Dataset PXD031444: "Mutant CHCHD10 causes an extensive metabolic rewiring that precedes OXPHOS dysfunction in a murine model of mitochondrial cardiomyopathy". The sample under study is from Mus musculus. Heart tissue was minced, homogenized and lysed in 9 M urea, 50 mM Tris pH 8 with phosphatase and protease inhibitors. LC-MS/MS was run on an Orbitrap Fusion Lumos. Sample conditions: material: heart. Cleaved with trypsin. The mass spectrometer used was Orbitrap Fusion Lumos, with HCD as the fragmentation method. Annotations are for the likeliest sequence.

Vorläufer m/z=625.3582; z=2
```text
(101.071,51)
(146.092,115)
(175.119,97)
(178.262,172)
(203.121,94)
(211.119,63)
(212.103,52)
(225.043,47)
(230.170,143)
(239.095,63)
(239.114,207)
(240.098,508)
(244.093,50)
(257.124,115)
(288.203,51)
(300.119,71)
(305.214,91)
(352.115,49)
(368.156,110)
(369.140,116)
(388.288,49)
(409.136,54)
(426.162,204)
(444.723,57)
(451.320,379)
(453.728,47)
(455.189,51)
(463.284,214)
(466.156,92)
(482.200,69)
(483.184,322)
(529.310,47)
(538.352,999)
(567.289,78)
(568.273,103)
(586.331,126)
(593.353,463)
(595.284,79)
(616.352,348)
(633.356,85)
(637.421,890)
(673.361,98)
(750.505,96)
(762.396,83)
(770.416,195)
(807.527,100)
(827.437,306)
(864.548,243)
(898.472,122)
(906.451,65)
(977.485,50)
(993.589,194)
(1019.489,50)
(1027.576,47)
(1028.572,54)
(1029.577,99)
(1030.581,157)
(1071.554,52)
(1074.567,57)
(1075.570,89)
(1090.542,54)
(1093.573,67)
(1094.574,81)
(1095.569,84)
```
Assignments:
a1+	101.07
b2-H2O+	239.11
b2-NH3+	240.10
internal EGG	244.09
b2+	257.12
intact tag	305.21
b3-H2O+	368.16
b3-NH3+	369.14
b4-NH3+	426.16
y1+	451.32
b5-H2O+	482.20
b5-NH3+	483.18
y2+	538.35
b6-H2O+	595.28
precursor-H2O++	616.35
y3+	637.42
y4+	750.51
y5+	807.53
y6+	864.55
y7+	993.59
Putative peptide: QQEGGIVSK[TMTpro]
How sure: 0.99
Modifications: a TMTpro tag on K9 | Elemental formula: C47[13C]7H93N13[15N]2O18 | Monoisotopic mass: 1248.6999 Da | Share of listed intensity explained: 55% | Backbone bonds with an ion: 7 of 8 | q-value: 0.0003 | Taxon: Mus musculus | Neutral mass: 1248.702 Da